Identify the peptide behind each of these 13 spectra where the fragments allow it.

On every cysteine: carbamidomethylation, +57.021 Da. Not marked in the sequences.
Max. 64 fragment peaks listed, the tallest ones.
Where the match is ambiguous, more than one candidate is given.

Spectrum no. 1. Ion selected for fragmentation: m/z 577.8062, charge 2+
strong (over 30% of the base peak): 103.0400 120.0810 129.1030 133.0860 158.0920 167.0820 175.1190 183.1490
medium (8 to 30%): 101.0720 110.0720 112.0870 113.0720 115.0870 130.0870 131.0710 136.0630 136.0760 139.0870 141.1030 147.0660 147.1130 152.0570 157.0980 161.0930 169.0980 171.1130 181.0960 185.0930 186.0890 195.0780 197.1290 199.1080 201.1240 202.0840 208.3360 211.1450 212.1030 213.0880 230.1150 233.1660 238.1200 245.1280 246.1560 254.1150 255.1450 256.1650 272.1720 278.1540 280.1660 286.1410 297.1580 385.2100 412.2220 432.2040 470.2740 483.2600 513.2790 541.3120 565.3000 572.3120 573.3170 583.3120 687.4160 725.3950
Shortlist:
1. VGVEPTPLSNAA: 90%
Elemental formula: C50H83N13O18
Precursor error: -0.0 ppm
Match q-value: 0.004
Identified fragments: 129.1030 [a2], 157.0980 [b2], 139.0870 [b2-18], 256.1650 [b3], 161.0930 [y2], 565.3000 [b6-18], 385.2100 [b4], 572.3120 [y6], 583.3120 [b6]

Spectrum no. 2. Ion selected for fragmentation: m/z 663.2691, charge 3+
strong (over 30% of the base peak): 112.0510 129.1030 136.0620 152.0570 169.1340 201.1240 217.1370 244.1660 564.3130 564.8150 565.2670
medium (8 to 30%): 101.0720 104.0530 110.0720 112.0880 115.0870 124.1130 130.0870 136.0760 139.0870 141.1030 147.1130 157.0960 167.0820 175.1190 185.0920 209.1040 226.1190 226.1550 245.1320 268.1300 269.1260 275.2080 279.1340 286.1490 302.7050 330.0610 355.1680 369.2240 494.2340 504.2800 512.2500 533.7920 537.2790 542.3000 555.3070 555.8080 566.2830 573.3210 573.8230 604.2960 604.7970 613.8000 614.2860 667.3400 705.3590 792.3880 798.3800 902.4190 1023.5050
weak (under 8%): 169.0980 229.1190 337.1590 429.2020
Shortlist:
1. LMPS[Phospho]TSST[Phospho]PQMYNDKK: 15%
2. LMPS[Phospho]TS[Phospho]STPQMYNDKK: 10%
3. LMPSTS[Phospho]ST[Phospho]PQMYNDKK: 10%
4. LMPS[Phospho]TSS[Phospho]TPQMYNDKK: 10%
5. something unlisted: 55%
Identified fragments under the best match: 217.1370 [a2], 129.1030 [y1-18], 147.1130 [y1], 275.2080 [y2], 667.3400 [y5], 798.3800 [y6], 130.0870 [y1-17], 101.0720 [immonium Q], 136.0760 [immonium Y], 504.2800 [y4], 104.0530 [immonium M], 245.1320 [b2], 512.2500 [y8^2+]

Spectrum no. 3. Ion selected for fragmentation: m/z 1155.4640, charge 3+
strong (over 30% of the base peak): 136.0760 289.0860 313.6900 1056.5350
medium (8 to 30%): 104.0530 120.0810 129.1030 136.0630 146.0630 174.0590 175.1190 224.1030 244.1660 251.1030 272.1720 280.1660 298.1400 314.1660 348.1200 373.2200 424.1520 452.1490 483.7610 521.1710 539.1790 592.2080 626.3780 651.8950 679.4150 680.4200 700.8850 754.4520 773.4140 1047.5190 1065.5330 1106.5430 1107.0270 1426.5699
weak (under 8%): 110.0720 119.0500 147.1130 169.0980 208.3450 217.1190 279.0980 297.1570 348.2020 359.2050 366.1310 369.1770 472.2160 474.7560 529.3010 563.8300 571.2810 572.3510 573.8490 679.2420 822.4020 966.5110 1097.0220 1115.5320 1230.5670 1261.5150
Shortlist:
1. [Acetyl]-MDYSASINDTEHAAGSSPWGNS[Phospho]PSSS[Phospho]PRPTR: 60%
2. [Acetyl]-MDYSASINDTEHAAGSS[Phospho]PWGNSPSSS[Phospho]PRPTR: 10%
3. something unlisted: 30%
Identified fragments under the best match: 136.0760 [immonium Y], 313.6900 [y5^2+], 289.0860 [b2], 175.1190 [y1], 174.0590 [b1], 348.1200 [int. DYS-18], 251.1030 [int. YS], 521.1710 [b4-18], 373.2200 [y3], 452.1490 [b3], 483.7610 [y9-98^2+], 626.3780 [y5], 146.0630 [a1], 424.1520 [a3], 104.0530 [immonium M], 539.1790 [b4], 592.2080 [b5-18], 366.1310 [int. DYS], 966.5110 [y9-98], 279.0980 [int. DY], 110.0720 [immonium H], 348.2020 [y6-98^2+], 679.2420 [b6-18]

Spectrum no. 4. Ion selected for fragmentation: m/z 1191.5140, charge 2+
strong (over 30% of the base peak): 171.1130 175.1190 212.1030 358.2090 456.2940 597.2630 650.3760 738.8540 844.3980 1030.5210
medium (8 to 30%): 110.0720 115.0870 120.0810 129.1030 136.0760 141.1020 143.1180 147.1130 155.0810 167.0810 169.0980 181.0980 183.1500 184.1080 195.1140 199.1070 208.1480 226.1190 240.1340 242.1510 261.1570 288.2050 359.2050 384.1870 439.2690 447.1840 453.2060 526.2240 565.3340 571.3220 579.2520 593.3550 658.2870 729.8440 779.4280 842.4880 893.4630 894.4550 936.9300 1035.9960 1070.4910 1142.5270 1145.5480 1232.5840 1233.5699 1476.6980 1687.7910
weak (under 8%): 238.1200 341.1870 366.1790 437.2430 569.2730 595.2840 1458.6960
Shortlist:
1. SGS[Phospho]PTGGAPNPFSDHNEGHPALR: 85%
2. S[Phospho]GSPTGGAPNPFSDHNEGHPALR: 10%
Elemental formula: C97H145N32O37P
Precursor error: -2.2 ppm
Identified fragments under the best match: 456.2940 [y4], 1030.5210 [y9], 175.1190 [y1], 597.2630 [b8-98], 212.1030 [int. PN], 650.3760 [y6], 738.8540 [y13^2+], 171.1130 [int. PT-28], 844.3980 [y15^2+], 1476.6980 [y13], 1687.7910 [y15], 120.0810 [immonium F], 893.4630 [y8], 1035.9960 [y20^2+], 169.0980 [int. AP], 1232.5840 [y11], 1142.5270 [parent-98^2+], 384.1870 [int. PTGGA], 226.1190 [int. GAP], 1145.5480 [y10], 439.2690 [y4-17], 1070.4910 [y21-98^2+], 779.4280 [y7], 593.3550 [y5], 288.2050 [y2], 141.1020 [int. AP-28], 526.2240 [b7-98], 110.0720 [immonium H], 199.1070 [int. PT], 729.8440 [y13-18^2+], 936.9300 [y18^2+], 181.0980 [int. PT-18], 184.1080 [int. PN-28], 658.2870 [int. PNPFSD], 1458.6960 [y13-18]

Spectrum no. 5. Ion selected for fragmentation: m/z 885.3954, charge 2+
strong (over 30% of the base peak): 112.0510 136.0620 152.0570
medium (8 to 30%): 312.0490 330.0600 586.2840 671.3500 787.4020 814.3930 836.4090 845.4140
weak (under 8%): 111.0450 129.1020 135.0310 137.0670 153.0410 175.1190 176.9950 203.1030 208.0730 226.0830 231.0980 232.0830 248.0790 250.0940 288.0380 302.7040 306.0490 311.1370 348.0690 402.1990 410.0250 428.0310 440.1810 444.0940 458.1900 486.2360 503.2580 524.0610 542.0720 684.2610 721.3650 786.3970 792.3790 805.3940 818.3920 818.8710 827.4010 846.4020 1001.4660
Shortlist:
1. TESAAASGRTS[Phospho]PAPSSGR: 45%
2. TESAAAS[Phospho]GRTSPAPSSGR: 5%
3. TES[Phospho]AAASGRTSPAPSSGR: 5%
4. something unlisted: 45%
Identified fragments under the best match: 836.4090 [parent-98^2+], 671.3500 [y7], 503.2580 [y5], 1001.4660 [b11-98], 175.1190 [y1], 231.0980 [b2], 721.3650 [y16-98^2+], 203.1030 [a2], 486.2360 [y5-17]

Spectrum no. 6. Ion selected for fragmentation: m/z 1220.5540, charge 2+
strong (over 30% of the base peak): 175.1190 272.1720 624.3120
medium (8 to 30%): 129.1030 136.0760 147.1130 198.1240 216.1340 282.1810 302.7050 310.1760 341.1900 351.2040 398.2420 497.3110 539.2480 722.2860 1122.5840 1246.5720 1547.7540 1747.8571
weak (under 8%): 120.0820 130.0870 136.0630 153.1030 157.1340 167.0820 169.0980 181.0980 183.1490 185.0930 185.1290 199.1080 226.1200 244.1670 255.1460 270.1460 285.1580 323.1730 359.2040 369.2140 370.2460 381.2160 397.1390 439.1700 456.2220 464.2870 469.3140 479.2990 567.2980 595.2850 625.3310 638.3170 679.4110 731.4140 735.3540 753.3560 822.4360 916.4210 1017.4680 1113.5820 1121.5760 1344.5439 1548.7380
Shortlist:
1. KSS[Phospho]IVSITTVTQTYEPADS[Phospho]PR: 90%
2. KS[Phospho]SIVSITTVTQTYEPADS[Phospho]PR: 10%
Elemental formula: C98H164N26O42P2
Precursor error: -1.5 ppm
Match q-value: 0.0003
Identified fragments under the best match: 272.1720 [y2], 624.3120 [y6-98], 175.1190 [y1], 722.2860 [y6], 1246.5720 [y11-98], 398.2420 [b4-98], 341.1900 [y3-98], 497.3110 [b5-98], 136.0760 [immonium Y], 216.1340 [b2], 1747.8571 [y16-98], 198.1240 [b2-18], 439.1700 [y3], 1017.4680 [y9-98], 255.1460 [y2-17], 285.1580 [b3-98], 916.4210 [y8-98], 199.1080 [b2-17], 456.2220 [y4-98], 753.3560 [y7-98], 1344.5439 [y11], 169.0980 [int. PA], 595.2850 [b5]

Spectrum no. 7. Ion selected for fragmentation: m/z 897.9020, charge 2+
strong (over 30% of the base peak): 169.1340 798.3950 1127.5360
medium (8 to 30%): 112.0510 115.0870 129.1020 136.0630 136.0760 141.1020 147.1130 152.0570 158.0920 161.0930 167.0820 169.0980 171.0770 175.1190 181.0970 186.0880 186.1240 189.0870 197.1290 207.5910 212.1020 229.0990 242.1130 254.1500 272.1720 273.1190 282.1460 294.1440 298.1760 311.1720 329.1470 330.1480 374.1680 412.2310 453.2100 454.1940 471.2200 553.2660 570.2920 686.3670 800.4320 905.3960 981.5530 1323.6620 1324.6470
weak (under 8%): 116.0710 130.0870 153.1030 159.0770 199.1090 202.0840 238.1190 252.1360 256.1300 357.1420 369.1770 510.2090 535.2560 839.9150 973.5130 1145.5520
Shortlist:
1. TSANPVPMTPASMPAS[Phospho]R: 80%
2. TSANPVPMT[Phospho]PASMPASR: 10%
Identified fragments under the best match: 1127.5360 [y11-98], 169.1340 [int. PV-28], 798.3950 [b8], 374.1680 [b4], 175.1190 [y1], 412.2310 [y4-98], 454.1940 [b5-17], 189.0870 [b2], 169.0980 [int. PA], 242.1130 [b3-18], 197.1290 [int. PV], 471.2200 [b5], 171.0770 [b2-18], 330.1480 [int. PMT], 141.1020 [int. PA-28], 311.1720 [int. NPV], 186.0880 [int. AN], 273.1190 [int. SAN], 212.1020 [int. NP], 1323.6620 [y13-98], 553.2660 [b6-17], 161.0930 [a2], 181.0970 [int. TP-18], 570.2920 [b6], 453.2100 [b5-18], 229.0990 [int. PM], 158.0920 [y1-17], 199.1090 [int. TP], 238.1190 [int. PAS-18], 510.2090 [y4], 159.0770 [int. SA], 256.1300 [int. PAS], 357.1420 [b4-17]

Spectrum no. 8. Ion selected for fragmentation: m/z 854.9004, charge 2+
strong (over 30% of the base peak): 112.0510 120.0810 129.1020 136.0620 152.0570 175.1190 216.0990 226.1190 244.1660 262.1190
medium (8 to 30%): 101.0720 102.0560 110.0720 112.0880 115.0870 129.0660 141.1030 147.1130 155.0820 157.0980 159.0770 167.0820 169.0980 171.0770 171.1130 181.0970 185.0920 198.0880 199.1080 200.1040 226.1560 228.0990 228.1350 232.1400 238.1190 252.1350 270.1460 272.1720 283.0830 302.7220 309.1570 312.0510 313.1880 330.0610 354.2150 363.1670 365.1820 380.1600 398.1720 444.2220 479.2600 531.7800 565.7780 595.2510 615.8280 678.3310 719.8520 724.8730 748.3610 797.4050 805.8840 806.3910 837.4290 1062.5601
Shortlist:
1. FNTPAPQKTEPSS[Phospho]PK: 85%
2. something unlisted: 15%
Elemental formula: C72H114N19O27P
Precursor error: -0.4 ppm
Identified fragments: 262.1190 [b2], 129.1020 [y1-18], 120.0810 [immonium F], 244.1660 [y2], 147.1130 [y1], 595.2510 [y5], 313.1880 [y3-98], 363.1670 [b3], 102.0560 [immonium E], 101.0720 [immonium Q], 226.1560 [y2-18]

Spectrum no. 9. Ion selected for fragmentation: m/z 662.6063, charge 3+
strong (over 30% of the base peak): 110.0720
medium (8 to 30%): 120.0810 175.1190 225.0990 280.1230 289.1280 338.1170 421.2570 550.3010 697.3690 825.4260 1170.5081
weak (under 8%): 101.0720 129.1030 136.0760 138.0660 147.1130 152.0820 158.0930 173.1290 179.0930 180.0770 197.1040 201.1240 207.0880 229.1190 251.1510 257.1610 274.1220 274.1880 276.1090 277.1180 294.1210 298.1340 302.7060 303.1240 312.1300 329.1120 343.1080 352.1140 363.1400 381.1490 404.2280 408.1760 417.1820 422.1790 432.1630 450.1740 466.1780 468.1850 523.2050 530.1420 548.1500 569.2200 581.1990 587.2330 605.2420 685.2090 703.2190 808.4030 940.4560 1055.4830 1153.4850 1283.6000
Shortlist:
1. HSSS[Phospho]SHLDDDQFEFVR: 50%
2. HSS[Phospho]SSHLDDDQFEFVR: 30%
3. HSSSS[Phospho]HLDDDQFEFVR: 15%
Identified fragments under the best match: 110.0720 [immonium H], 175.1190 [y1], 120.0810 [immonium F], 225.0990 [b2], 1170.5081 [y9], 825.4260 [y6], 697.3690 [y5], 421.2570 [y3], 550.3010 [y4], 940.4560 [y7], 352.1140 [b6^2+], 294.1210 [b3-18], 808.4030 [y6-17], 303.1240 [b6-98^2+], 1055.4830 [y8], 1283.6000 [y10], 207.0880 [b2-18], 274.1880 [y2], 343.1080 [b6-18^2+], 197.1040 [a2], 381.1490 [b4-98], 605.2420 [b6-98], 101.0720 [immonium Q], 548.1500 [b5-18], 468.1850 [b5-98], 277.1180 [int. FE], 257.1610 [y2-17], 158.0930 [y1-17], 312.1300 [b3], 404.2280 [y3-17], 417.1820 [b8-98^2+], 201.1240 [int. LD-28], 1153.4850 [y9-17], 703.2190 [b6], 251.1510 [int. HL], 229.1190 [int. LD], 581.1990 [b10^2+], 685.2090 [b6-18]

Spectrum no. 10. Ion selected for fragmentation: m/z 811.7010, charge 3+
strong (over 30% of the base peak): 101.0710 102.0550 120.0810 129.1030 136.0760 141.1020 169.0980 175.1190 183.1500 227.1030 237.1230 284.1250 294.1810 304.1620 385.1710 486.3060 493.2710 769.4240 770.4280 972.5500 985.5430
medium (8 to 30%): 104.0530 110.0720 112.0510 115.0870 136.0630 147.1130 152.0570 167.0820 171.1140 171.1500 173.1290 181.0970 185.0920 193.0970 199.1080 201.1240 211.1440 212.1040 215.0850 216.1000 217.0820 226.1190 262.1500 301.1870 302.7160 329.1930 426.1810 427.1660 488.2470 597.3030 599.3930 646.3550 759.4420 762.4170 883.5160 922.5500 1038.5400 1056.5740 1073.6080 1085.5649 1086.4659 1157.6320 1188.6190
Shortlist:
1. QTMT[Phospho]PCGTVGYTAPEIVKDER: 55%
2. QTMTPCGT[Phospho]VGYTAPEIVKDER: 15%
3. QT[Phospho]MTPCGTVGYTAPEIVKDER: 10%
4. QTMTPCGTVGY[Phospho]TAPEIVKDER: 10%
Identified fragments under the best match: 304.1620 [y2], 136.0760 [immonium Y], 175.1190 [y1], 985.5430 [y8], 493.2710 [y8^2+], 102.0550 [immonium E], 101.0710 [a1], 212.1040 [b2-18], 104.0530 [immonium M], 759.4420 [y6], 1056.5740 [y9], 646.3550 [y5], 1157.6320 [y10]

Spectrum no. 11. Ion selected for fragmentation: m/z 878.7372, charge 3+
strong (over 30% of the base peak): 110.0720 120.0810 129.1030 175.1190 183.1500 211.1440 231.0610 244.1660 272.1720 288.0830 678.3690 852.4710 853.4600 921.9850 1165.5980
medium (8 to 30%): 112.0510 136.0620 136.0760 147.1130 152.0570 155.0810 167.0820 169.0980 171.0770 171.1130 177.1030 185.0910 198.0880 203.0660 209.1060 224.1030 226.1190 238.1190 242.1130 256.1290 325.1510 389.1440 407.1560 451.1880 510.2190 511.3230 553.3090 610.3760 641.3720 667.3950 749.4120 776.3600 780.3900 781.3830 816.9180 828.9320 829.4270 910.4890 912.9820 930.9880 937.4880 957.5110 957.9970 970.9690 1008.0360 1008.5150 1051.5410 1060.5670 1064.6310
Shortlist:
1. DDGFSTAPIGGGRGT[Phospho]PTDNAGPPGAIR: 90%
Elemental formula: C107H169N34O42P
Precursor error: +1.0 ppm
Identified fragments: 120.0810 [immonium F], 921.9850 [y20-98^2+], 288.0830 [b3], 1165.5980 [y12], 175.1190 [y1], 231.0610 [b2], 852.4710 [y9], 407.1560 [int. DGFS], 957.5110 [y21-98^2+], 667.3950 [y7], 1051.5410 [y23-98^2+], 1008.0360 [y22-98^2+], 816.9180 [y18-98^2+], 226.1190 [int. AGP], 203.0660 [a2], 970.9690 [y20^2+]

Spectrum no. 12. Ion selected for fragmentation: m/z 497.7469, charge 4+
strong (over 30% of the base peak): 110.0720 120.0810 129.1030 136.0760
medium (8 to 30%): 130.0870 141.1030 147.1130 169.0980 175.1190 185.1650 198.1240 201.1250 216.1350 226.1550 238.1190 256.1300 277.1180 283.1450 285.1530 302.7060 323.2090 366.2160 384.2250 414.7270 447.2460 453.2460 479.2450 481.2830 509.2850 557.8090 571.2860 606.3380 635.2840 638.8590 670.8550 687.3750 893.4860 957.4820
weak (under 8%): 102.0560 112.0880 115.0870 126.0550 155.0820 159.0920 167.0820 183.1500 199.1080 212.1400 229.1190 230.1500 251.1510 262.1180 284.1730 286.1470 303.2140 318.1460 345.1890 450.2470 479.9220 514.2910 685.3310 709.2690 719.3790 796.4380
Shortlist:
1. SKS[Phospho]PAPPGTKPPKPESM[Oxidation]R: 85%
2. something unlisted: 15%
Elemental formula: C82H139N24O29PS
Precursor error: -0.7 ppm
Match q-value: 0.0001
Identified fragments: 175.1190 [y1], 216.1350 [b2], 893.4860 [y8-64], 479.2450 [y8^2+], 571.2860 [y5-64], 447.2460 [y8-64^2+], 453.2460 [b5-98], 635.2840 [y5], 670.8550 [y12^2+], 957.4820 [y8], 638.8590 [y12-64^2+], 285.1530 [b3-98], 198.1240 [b2-18], 318.1460 [y5^2+], 479.9220 [y13^3+], 112.0880 [immonium R-17], 719.3790 [y13^2+], 199.1080 [b2-17], 286.1470 [y5-64^2+], 102.0560 [immonium E], 345.1890 [y3-64]

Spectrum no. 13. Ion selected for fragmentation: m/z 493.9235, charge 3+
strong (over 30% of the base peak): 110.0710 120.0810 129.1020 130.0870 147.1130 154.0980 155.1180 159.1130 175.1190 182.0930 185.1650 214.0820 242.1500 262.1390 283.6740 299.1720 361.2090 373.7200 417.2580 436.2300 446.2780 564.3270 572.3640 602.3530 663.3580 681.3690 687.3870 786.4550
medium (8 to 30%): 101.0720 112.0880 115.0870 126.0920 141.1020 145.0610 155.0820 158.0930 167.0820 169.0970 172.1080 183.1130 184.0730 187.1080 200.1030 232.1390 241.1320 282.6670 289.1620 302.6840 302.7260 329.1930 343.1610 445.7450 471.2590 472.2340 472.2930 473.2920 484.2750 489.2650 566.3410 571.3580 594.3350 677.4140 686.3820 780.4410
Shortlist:
1. TRAPS[Phospho]VSVIQVDK: 80%
2. TRAPSVS[Phospho]VIQVDK: 20%
Identified fragments under the best match: 129.1020 [y1-18], 602.3530 [y5], 147.1130 [y1], 262.1390 [y2], 361.2090 [y3], 130.0870 [y1-17], 681.3690 [b7-98], 489.2650 [y4], 329.1930 [b3], 594.3350 [b6-98], 471.2590 [y4-18], 472.2340 [y4-17], 101.0720 [immonium Q], 343.1610 [int. QVD], 780.4410 [b8-98], 112.0880 [immonium R-17], 241.1320 [b2-17]

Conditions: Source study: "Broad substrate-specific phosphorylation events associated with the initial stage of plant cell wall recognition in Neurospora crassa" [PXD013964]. Taxonomy: Neurospora crassa. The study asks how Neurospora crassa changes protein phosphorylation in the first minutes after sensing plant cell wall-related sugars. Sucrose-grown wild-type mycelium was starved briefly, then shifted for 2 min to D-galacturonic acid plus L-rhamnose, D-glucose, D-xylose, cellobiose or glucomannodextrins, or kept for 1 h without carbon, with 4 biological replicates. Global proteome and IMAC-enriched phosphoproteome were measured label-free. Digested with trypsin. Source instrument: Q Exactive.